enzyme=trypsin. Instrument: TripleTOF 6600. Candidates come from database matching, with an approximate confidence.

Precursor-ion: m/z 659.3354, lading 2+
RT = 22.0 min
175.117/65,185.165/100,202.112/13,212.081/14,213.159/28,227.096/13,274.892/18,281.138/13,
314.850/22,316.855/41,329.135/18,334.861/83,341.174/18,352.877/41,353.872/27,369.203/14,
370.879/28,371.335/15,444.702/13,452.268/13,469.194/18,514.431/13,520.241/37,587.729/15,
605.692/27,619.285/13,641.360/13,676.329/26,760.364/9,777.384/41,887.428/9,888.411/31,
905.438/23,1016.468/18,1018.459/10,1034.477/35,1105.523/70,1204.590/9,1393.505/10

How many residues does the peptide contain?
12 residues in total.

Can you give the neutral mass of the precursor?
1316.656 Da [(m/z − 1.00728) × 2].

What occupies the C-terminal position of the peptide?
Arginine (R)

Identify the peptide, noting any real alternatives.
LVAEQTGVETDR
Reliability: 99%

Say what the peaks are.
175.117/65 [y1+],185.165/100 [a2+],202.112/13 [none],212.081/14 [none],213.159/28 [b2+],227.096/13 [none],274.892/18 [none],281.138/13 [none],
314.850/22 [none],316.855/41 [none],329.135/18 [none],334.861/83 [none],341.174/18 [none],352.877/41 [none],353.872/27 [none],369.203/14 [none],
370.879/28 [none],371.335/15 [none],444.702/13 [y8-NH3++],452.268/13 [none],469.194/18 [none],514.431/13 [none],520.241/37 [y4+],587.729/15 [none],
605.692/27 [none],619.285/13 [none],641.360/13 [none],676.329/26 [y6+],760.364/9 [y7-NH3+],777.384/41 [y7+],887.428/9 [y8-H2O+],888.411/31 [y8-NH3+],
905.438/23 [y8+],1016.468/18 [y9-H2O+],1018.459/10 [none],1034.477/35 [y9+],1105.523/70 [y10+],1204.590/9 [y11+],1393.505/10 [none]

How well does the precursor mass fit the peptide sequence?
Compared with the calculated m/z (659.3359), the error amounts to -0.7 ppm.